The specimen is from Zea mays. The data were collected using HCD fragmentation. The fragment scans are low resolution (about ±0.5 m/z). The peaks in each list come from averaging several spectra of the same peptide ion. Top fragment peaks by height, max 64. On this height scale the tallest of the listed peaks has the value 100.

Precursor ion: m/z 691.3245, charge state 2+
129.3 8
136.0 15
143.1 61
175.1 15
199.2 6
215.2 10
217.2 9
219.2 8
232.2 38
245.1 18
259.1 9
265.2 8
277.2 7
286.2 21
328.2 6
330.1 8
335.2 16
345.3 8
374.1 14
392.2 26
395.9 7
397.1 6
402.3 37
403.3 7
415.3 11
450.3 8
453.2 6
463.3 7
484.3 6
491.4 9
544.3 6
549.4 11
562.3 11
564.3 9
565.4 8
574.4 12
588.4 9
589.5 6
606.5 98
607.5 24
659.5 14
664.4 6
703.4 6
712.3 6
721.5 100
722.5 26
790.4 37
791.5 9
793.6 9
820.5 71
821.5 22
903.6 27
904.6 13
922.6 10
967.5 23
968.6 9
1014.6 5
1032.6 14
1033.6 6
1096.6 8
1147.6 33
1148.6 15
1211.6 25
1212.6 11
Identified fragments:
ion	m/z
y(7)	721.5
y(6)	606.5
y(8)	820.5
a(2)	143.1
y(2)	232.2
y(4)	402.3
y(7) isotope	722.5
y(11)	1211.6
y(6) isotope	607.5
y(9)	967.5
y(8) isotope	821.5
b(3)	286.2
y(1)	175.1
b(5)	562.3
y(5)	549.4
y(11) isotope	1212.6
b(4)	415.3
y(2)-NH3	215.2
y(6)-H2O	588.4
y(9) isotope	968.6
y(10)	1096.6
y(3)	345.3
y(4) isotope	403.3
b(5)-H2O	544.3
y(3)-NH3	328.2
y(9) 2+	484.3
y(7)-H2O	703.4
Peptide: AVDEM[Oxidation]VDGFGIGR (prob. 0.99)
PTMs: oxidation on M5
Matched intensity: 61%
Bonds covered: 11 of 12
Residues whose order the peaks leave open: A1-V2